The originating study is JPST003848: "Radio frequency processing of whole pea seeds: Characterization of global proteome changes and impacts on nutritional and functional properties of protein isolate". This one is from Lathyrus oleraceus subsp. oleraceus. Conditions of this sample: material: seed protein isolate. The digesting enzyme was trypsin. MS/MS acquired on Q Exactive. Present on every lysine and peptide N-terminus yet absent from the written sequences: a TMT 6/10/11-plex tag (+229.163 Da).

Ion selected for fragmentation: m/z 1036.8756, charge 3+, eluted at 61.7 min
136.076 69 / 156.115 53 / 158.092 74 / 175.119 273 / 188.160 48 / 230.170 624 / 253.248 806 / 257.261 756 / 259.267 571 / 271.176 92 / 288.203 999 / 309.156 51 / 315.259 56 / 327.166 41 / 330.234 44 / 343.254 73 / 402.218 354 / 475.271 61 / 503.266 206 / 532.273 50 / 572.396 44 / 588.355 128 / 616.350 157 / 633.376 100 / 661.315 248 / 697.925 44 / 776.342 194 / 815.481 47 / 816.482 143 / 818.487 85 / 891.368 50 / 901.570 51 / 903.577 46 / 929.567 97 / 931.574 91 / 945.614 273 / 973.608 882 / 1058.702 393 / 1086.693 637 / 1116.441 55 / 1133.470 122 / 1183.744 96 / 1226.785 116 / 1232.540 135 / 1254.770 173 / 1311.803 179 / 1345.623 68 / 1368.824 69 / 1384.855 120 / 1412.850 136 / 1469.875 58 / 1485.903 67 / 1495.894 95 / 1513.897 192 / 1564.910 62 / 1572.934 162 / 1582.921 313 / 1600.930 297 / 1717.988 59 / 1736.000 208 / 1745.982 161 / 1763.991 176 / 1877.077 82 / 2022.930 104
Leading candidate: GDTIKIPAGTTSYLVNQDDEEDLR, 0.50; else GDTIKLPAGTTSYLVNQDDEEDLR, 0.50
Precursor neutral mass: 3107.605 Da
Peak identities for the first candidate: 136.076 is imm(Y); 158.092 is y1-NH3; 175.119 is y1; 230.170 is cleaved tag; 271.176 is y2-NH3; 288.203 is y2; 327.166 is int PAGT; 402.218 is b2; 475.271 is a3; 503.266 is b3; 532.273 is y4; 572.396 is int TIK; 588.355 is a4; 616.350 is b4; 661.315 is y5; 697.925 is b10-H2O²⁺; 776.342 is y6; 891.368 is y7; 945.614 is a5; 973.608 is b5; 1058.702 is a6; 1086.693 is b6; 1116.441 is y9-NH3; 1133.470 is y9; 1183.744 is b7; 1232.540 is y10; 1311.803 is b9; 1345.623 is y11; 1384.855 is a10; 1412.850 is b10; 1485.903 is a11; 1495.894 is b11-H2O; 1513.897 is b11; 1572.934 is a12; 1582.921 is b12-H2O; 1600.930 is b12; 1736.000 is a13; 1745.982 is b13-H2O; 1763.991 is b13; 1877.077 is b14; 2022.930 is y18